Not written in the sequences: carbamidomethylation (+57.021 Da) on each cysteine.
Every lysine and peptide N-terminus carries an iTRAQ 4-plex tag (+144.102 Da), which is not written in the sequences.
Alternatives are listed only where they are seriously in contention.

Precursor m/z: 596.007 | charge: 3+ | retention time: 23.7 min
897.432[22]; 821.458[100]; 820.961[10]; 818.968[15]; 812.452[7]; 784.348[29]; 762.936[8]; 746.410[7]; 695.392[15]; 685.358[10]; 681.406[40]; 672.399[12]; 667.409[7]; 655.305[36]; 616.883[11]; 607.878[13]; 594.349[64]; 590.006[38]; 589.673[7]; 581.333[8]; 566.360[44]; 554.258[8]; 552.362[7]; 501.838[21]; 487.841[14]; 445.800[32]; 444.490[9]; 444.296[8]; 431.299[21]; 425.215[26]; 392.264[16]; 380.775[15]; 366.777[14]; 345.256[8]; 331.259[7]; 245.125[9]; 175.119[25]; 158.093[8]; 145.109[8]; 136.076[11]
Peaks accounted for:
ion	m/z
imm Y	136.076
intact tag	145.109
y1-NH3	158.093
y1	175.119
y2-NH3	245.125
b2 2+	345.256
b3 2+	380.775
y3	425.215
b5 2+	501.838
y4	554.258
b6 2+	566.360
prec-H2O 3+	590.006
b7-H2O 2+	607.878
b7 2+	616.883
y5	655.305
b8-H2O 2+	672.399
b8 2+	681.406
y10 2+	685.358
b9 2+	762.936
y6	784.348
y7	897.432
Candidate: KKAEIETEYSR
Confidence: confident, 99%
Modifications: only the fixed ones; Chemical formula: C70[13C]9H132N19[15N]3O24; Calculated monoisotopic mass: 1784.9998 Da; Intensity explained: 52%; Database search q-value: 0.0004; Order not shown by the fragments: none

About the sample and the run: Organism of origin: Homo sapiens. Recorded for this sample: strain: HCT116; material: cells; health: colorectal cancer; itraq mix: metastatic clone (116, 117) vs non-metastatic parent clone (114, 115). Proteins were subjected to digestion with trypsin. The experiment used LTQ Orbitrap Velos as its mass spectrometer.